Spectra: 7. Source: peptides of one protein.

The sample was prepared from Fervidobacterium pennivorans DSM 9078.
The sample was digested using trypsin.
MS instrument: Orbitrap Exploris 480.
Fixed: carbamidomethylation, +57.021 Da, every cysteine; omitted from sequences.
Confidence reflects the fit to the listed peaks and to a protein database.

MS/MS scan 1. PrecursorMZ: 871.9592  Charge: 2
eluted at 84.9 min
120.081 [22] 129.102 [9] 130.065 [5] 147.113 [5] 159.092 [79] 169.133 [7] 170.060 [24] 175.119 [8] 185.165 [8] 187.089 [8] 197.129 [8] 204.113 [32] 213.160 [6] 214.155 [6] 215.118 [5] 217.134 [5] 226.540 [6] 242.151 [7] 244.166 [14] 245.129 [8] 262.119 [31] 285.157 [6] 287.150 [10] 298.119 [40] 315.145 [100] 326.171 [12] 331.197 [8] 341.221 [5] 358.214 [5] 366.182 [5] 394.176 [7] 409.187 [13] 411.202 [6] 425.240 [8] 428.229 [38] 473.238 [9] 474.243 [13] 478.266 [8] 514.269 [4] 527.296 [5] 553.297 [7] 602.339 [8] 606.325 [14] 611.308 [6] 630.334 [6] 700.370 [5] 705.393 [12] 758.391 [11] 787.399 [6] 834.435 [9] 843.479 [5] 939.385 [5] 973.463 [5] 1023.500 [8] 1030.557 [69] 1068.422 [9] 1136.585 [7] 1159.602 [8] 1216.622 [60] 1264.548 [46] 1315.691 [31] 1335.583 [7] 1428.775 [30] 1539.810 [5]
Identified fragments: y1 +K at 147.113; y2 +P at 244.166; y3 +S at 331.197; y4 +F at 478.266; y5 +Q at 606.325; y6 +V at 705.393; y7 +E at 834.435; y9 +PV at 1030.557; y10 +E at 1159.602; y11 +G at 1216.622; y12 +V at 1315.691; y13 +L at 1428.775; b2 +WQ at 315.145; b3 +L at 428.229; b4 +V at 527.296; y1-18 at 129.102; y14-17 at 1539.810; b2-17 at 298.119; b3-17 at 411.202; a2 at 287.150; int. PV-28 at 169.133; int. LV-28 at 185.165; int. PV at 197.129; int. LV at 213.160; int. QL-28 at 214.155; int. QL at 242.151; int. EPV at 326.171; int. QLV at 341.221; int. PVEV at 425.240; int. PVEVQ at 553.297; int. PVEVQF at 700.370; immonium F at 120.081; immonium W at 159.092
Proposed sequence: WQLVGEPVEVQFSPK - high, 99%
Probably mixed in: FNFAPVEMCQVMDR (2+, m/z 872.39): y1 at 175.119; b2 at 262.119; b3 at 409.187; y7 at 939.385; y8 at 1068.422; y10 at 1264.548; y11 at 1335.583

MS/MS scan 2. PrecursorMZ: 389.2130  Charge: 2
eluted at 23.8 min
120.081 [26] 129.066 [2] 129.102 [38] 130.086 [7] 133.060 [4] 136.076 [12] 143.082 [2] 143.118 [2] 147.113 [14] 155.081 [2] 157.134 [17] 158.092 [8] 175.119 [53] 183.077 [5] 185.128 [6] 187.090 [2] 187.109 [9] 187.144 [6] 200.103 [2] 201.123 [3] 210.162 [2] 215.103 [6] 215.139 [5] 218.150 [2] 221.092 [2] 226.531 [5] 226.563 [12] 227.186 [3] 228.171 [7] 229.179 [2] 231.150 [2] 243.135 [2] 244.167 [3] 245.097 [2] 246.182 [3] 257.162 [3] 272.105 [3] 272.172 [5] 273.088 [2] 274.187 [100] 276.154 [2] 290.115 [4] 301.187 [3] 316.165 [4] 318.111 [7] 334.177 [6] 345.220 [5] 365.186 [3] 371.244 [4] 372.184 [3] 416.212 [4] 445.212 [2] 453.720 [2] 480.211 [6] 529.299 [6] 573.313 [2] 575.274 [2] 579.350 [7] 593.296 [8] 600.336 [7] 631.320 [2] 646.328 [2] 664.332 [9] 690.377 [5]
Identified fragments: y1 +K at 147.113; y2 +A at 218.150; y3 +M[Oxidation] at 365.186; y4 +D at 480.211; y5 +I at 593.296; y6 +A at 664.332; b2 +LA at 185.128; y1-18 at 129.102; y1-17 at 130.086; y2-17 at 201.123; y3-64 at 301.187; y4-64 at 416.212; y5-64 at 529.299; y6-64 at 600.336; y6-18 at 646.328; a2 at 157.134
Proposed sequence: LAIDM[Oxidation]AK - high, 99%

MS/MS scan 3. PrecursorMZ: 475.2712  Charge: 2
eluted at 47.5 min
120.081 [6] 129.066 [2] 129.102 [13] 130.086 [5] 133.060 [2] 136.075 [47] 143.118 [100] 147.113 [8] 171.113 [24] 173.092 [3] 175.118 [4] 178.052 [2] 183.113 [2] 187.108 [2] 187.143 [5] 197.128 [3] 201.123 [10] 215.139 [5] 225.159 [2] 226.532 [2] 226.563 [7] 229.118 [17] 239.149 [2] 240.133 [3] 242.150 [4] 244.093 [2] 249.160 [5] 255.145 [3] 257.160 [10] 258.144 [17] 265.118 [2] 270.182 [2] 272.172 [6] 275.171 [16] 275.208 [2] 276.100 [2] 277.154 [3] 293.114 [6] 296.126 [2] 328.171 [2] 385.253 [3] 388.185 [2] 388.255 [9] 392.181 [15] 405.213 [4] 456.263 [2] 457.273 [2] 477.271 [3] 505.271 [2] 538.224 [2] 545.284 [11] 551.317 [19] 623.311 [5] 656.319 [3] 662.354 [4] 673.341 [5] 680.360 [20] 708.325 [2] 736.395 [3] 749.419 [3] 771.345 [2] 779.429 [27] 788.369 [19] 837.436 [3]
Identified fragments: y1 +K at 147.113; y2 +Q at 275.171; y3 +I at 388.255; y4 +Y at 551.317; y5 +E at 680.360; y6 +V at 779.429; b2 +GI at 171.113; b3 +V at 270.182; y1-18 at 129.102; y1-17 at 130.086; y2-18 at 257.160; y2-17 at 258.144; y5-18 at 662.354; a2 at 143.118; int. VE-28 at 201.123; int. VE at 229.118; int. IQ at 242.150; int. YI-28 at 249.160; int. EY-28 at 265.118; int. YI at 277.154; int. EY at 293.114; int. VEY at 392.181; int. YIQ at 405.213; immonium Y at 136.075
Proposed sequence: GIVEYIQK - high, 99%

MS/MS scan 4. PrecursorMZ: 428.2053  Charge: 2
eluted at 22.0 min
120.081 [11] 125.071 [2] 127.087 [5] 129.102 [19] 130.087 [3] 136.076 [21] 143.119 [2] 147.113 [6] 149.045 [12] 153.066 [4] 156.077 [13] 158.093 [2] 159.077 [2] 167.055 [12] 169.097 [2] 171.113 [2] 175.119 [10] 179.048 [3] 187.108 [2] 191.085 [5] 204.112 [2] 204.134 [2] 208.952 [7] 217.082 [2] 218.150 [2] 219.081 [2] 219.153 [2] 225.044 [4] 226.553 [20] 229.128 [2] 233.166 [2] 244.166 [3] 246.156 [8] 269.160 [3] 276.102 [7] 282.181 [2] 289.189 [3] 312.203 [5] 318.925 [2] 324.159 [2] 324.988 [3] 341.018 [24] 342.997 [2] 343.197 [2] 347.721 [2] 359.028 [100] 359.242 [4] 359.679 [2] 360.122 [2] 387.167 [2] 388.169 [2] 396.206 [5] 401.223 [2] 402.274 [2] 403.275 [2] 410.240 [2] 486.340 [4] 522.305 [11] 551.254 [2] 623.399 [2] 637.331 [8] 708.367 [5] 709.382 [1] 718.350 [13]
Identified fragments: y1 +R at 175.119; y2 +A at 246.156; y3 +I at 359.242; y4 +Y at 522.305; y5 +D at 637.331; y6 +A at 708.367; b2 +M[Oxidation]A at 219.081; y1-17 at 158.093; y2-17 at 229.128; a2 at 191.085; parent-64^2+ at 396.206; immonium Y at 136.076
Proposed sequence: M[Oxidation]ADYIAR - high, 99%

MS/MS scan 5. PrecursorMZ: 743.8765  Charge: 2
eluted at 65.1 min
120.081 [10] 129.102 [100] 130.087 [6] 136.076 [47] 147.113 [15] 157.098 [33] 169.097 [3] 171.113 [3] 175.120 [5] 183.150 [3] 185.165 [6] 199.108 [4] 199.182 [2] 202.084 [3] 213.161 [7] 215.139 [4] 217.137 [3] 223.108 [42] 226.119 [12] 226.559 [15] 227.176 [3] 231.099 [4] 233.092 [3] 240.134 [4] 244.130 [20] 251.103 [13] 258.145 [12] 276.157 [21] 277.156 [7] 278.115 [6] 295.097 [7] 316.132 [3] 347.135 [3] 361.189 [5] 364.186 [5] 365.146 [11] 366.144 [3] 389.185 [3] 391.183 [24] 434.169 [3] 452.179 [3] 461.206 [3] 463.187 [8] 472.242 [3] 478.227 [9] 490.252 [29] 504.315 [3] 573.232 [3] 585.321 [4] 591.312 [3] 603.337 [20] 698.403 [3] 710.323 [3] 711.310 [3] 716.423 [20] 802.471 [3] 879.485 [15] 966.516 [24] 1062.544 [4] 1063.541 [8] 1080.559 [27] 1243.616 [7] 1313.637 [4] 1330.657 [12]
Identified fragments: y1 +K at 147.113; y2 +E at 276.157; y3 +D at 391.183; y4 +V at 490.252; y5 +I at 603.337; y6 +L at 716.423; y7 +Y at 879.485; y8 +S at 966.516; y9 +N at 1080.559; y10 +Y at 1243.616; y11 +S at 1330.657; b2 +GV at 157.098; b3 +S at 244.130; y1-17 at 130.087; y2-18 at 258.145; y4-18 at 472.242; y5-18 at 585.321; y6-18 at 698.403; y9-18 at 1062.544; y9-17 at 1063.541; y11-17 at 1313.637; b3-18 at 226.119; b4-18 at 389.185; a2 at 129.102; int. IV-28 at 185.165; int. LI-28 at 199.182; int. NS at 202.084; int. IV at 213.161; int. SY-28 at 223.108; int. LI at 227.176; int. SY-18 at 233.092; int. SY at 251.103; int. YL at 277.156; int. YN at 278.115; int. SYN-18 at 347.135; int. SYL at 364.186; int. SYN at 365.146; int. SYNS at 452.179; immonium Y at 136.076
Proposed sequence: GVSYNSYLIVDEK - high, 99%

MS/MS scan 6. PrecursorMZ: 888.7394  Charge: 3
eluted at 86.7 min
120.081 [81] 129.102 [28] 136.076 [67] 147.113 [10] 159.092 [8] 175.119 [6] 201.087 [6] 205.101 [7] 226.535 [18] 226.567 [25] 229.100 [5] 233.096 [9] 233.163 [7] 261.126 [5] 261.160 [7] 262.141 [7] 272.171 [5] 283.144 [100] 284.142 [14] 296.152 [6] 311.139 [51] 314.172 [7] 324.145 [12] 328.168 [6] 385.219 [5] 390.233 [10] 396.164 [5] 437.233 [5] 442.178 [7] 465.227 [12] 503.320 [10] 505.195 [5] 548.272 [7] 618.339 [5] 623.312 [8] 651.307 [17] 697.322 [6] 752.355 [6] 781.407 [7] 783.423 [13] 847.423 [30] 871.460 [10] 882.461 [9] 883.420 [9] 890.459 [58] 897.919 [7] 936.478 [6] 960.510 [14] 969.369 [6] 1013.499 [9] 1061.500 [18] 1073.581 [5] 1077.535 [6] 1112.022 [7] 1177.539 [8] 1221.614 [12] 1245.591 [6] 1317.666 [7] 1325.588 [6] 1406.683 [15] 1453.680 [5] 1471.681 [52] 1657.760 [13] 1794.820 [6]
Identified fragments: y1 +K at 147.113; y2 +D at 262.141; y3 +K at 390.233; y4 +I at 503.320; y5 +D at 618.339; y6 +Y at 781.407; y7 +T at 882.461; y8 +M at 1013.499; y10 +TM at 1245.591; y12 +PE at 1471.681; y13 +W at 1657.760; y14 +H at 1794.820; y14^2+ at 897.919; y17^2+ +PMV at 1061.500; y18^2+ +T at 1112.022; y19^2+ +M at 1177.539; b2 +FY at 311.139; b3 +M at 442.178; y1-18 at 129.102; y12-18 at 1453.680; a2 at 283.144; int. MT-28 at 205.101; int. PM at 229.100; int. MT at 233.096; int. WP at 284.142; int. HW-28 at 296.152; int. HW at 324.145; int. PMV at 328.168; int. PMVH at 465.227; int. PMVHW at 651.307; immonium F at 120.081; immonium Y at 136.076; immonium W at 159.092
Proposed sequence: FYMTPMVHWPETMMTYDIKDK - high, 99%

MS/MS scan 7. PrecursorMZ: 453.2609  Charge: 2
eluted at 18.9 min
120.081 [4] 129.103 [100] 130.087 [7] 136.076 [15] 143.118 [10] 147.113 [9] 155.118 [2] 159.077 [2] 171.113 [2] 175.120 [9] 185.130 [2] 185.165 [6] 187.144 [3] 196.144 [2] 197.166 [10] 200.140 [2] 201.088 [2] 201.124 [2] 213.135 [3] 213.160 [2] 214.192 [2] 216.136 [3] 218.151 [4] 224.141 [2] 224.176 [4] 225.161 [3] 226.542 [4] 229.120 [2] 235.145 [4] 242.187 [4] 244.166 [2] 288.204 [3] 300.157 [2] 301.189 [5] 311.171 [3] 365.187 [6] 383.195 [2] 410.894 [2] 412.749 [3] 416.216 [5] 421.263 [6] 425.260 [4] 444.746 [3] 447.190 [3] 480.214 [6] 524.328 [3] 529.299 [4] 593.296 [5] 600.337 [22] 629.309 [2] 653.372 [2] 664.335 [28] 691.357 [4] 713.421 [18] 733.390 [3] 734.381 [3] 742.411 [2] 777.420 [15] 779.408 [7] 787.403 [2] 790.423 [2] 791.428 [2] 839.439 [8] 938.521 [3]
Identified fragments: y1 +K at 147.113; y2 +A at 218.151; y3 +M[Oxidation] at 365.187; y4 +D at 480.214; y5 +I at 593.296; y6 +A at 664.335; y7 +L at 777.420; b2 +KL at 242.187; y1-18 at 129.103; y1-17 at 130.087; y2-18 at 200.140; y2-17 at 201.124; y3-64 at 301.189; y4-64 at 416.216; y5-64 at 529.299; y6-64 at 600.337; y7-64 at 713.421; b2-18 at 224.176; b2-17 at 225.161; a2 at 214.192; parent-64^2+ at 421.263; parent-17^2+ at 444.746; int. AID at 300.157; int. AIDM[Oxidation] at 447.190
Proposed sequence: KLAIDM[Oxidation]AK - high, 99%

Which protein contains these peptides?
Flavoprotein (Ferpe_0664, H9UB99).

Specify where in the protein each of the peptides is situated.
GVSYNSYLIVDEK (33-45), FYMTPMVHWPETMMTYDIKDK (139-159), MADYIAR (266-272), GIVEYIQK (352-359), WQLVGEPVEVQFSPK (362-376), KLAIDMAK (385-392), LAIDMAK (386-392).

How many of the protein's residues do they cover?
The peptides include 72 of the 397 residues of the protein (18%).